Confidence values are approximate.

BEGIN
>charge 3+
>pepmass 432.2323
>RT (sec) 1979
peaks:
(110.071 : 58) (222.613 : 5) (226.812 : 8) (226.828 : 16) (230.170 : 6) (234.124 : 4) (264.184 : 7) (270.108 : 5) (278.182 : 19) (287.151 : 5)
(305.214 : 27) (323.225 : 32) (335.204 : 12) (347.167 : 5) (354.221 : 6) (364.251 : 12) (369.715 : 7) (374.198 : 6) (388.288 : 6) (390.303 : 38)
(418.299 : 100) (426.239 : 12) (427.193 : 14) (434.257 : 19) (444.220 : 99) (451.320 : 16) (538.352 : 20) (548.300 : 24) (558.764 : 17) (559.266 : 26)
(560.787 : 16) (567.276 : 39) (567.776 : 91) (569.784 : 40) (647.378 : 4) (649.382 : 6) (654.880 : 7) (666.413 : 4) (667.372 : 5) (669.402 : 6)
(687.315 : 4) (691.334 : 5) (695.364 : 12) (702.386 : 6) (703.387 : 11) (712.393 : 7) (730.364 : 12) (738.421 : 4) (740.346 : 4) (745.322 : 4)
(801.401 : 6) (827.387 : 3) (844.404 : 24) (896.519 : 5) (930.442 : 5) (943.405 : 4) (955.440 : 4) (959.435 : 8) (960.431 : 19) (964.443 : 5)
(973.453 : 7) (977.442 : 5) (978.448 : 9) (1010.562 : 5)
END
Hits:
#1 [TMTpro]-ENFRPGDR	secure, 99%
PTMs: a TMTpro tag on the N-terminus
Formula: C49[13C]7H88N16[15N]2O17
Intensity explained: 28%
Bonds covered: 6 of 7
Precursor neutral mass: 1293.675 Da
Peak assignments: y3 = 347.167, y4 = 444.220, y4++ = 222.613, y6++ = 374.198, b1 = 434.257, b2 = 548.300, b3 = 695.364, b4++ = 426.239, b7++ = 560.787, y4-NH3 = 427.193, y6-NH3 = 730.364, y7-NH3 = 844.404, a3 = 667.372, int PGD = 270.108, cleaved tag = 305.214

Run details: Digested with trypsin. Instrument of acquisition: Orbitrap Fusion Lumos.